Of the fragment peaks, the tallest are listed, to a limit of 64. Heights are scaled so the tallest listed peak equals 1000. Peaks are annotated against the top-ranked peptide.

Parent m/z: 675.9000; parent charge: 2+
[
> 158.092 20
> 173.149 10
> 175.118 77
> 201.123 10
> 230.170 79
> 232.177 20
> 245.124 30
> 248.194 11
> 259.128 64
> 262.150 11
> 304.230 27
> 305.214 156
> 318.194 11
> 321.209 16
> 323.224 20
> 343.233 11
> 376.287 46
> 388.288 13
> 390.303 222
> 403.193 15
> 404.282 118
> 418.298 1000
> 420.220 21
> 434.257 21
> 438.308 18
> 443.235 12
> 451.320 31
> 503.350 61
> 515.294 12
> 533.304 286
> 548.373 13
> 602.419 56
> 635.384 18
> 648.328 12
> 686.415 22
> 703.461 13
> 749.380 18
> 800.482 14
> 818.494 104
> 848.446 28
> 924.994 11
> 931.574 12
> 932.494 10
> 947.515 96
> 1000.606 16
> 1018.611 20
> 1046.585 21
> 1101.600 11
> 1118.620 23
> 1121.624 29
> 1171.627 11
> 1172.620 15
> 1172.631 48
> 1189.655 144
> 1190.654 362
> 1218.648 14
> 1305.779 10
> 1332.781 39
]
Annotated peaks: 175.118 = y_1, 262.150 = y_2, 420.220 = y_4, 533.304 = y_5, 648.328 = y_6, 749.380 = y_7, 848.446 = y_8, 947.515 = y_9, 404.282 = b_1, 503.350 = b_2, 602.419 = b_3, 703.461 = b_4, 818.494 = b_5, 931.574 = b_6, 1018.611 = b_7, 158.092 = y_1-NH3, 245.124 = y_2-NH3, 403.193 = y_4-NH3, 515.294 = y_5-H2O, 800.482 = b_5-H2O, 1000.606 = b_7-H2O, 376.287 = a_1, 305.214 = whole tag
Plausible peptides:
1) (tmtpro)-VVVTDLSASR: firm, 99%
Mods: a TMTpro tag on the N-terminus
Precursor error: +1.1 ppm
Bonds covered: 9 of 9
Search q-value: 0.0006
Protein match: Sorbitol dehydrogenase (Sord, Q64442)
Taxon: Mus musculus
Neutral mass: 1349.785 Da
Residues the ladder does not order: none

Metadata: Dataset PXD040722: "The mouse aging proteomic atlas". In terms of species, the sample is from Mus musculus. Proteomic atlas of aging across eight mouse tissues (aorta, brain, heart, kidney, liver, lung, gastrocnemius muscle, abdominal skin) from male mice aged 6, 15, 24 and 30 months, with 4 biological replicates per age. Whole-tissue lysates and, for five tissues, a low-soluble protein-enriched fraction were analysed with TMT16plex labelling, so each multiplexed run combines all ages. Conditions of this sample: strain: C57BL/6J; genotype: wild type; mixed in run: ages 6, 15, 24 and 30 months. Protease for the digest: trypsin. Data were collected on Orbitrap Fusion Lumos.